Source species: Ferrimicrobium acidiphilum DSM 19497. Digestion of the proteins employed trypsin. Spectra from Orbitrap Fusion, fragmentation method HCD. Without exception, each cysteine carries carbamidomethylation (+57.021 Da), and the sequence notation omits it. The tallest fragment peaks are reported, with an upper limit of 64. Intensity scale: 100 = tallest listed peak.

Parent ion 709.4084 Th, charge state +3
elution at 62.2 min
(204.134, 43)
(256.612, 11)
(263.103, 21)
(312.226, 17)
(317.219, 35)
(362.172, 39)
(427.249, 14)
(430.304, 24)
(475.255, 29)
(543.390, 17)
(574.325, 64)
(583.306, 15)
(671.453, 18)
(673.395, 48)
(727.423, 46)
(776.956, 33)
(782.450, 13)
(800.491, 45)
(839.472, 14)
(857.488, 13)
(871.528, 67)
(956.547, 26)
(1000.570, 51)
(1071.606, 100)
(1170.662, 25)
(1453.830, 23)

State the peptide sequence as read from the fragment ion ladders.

The precursor m/z of 709.4084 at charge 3+ translates to a neutral mass of 2125.203 Da.

y fragments, read from the C-terminus, starting with one water and one proton (19.018):
y2 204.134: +185.116 = possibly G + K
y3 317.219: +113.085 = L/I
y4 430.304: +113.085 = L/I
y5 543.390: +113.086 = L/I
y6 671.453: +128.063 = Q
y7 800.491: +129.038 = E
y8 871.528: +71.037 = A
y9 1000.570: +129.042 = E
y10 1071.606: +71.036 = A
y(n) 1453.830: +382.224 = a gap, left open
Gap from the last y ion to MH+: 672.38 = a gap, left open

We read the b series from the N-terminus, starting from a proton (1.007):
b2 263.103: +262.096 = possibly D + F, or M + M
b3 362.172: +99.069 = V
b4 475.255: +113.083 = L/I
b5 574.325: +99.070 = V
b6 673.395: +99.070 = V
b8 857.488: +184.093 = possibly P + S
b9 956.547: +99.059 = V

The complement of y 1071.606 lies 99.06 from b 956.547: V

Result: {262.096}VLVV{184.093}VVAEAEQLLL{185.116}, incomplete where a mass is shown. L is written for L/I.

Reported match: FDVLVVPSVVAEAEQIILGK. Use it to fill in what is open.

- FD: calculated 262.095, observed 262.096
- PS: calculated 184.085, observed 184.093
- GK: calculated 185.116, observed 185.116
Peptide mass: 2125.203 Da (calculated).

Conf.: confident
Marked peaks: 204.13 y2; 317.22 y3; 430.30 y4; 543.39 y5; 671.45 y6; 800.49 y7; 871.53 y8; 1000.57 y9; 1071.61 y10; 1453.83 y14; 727.42 y14++; 776.96 y15++; 263.10 b2; 362.17 b3; 475.26 b4; 574.33 b5; 673.40 b6; 857.49 b8; 956.55 b9; 839.47 b8-H2O; 583.31 internal-PSVVAE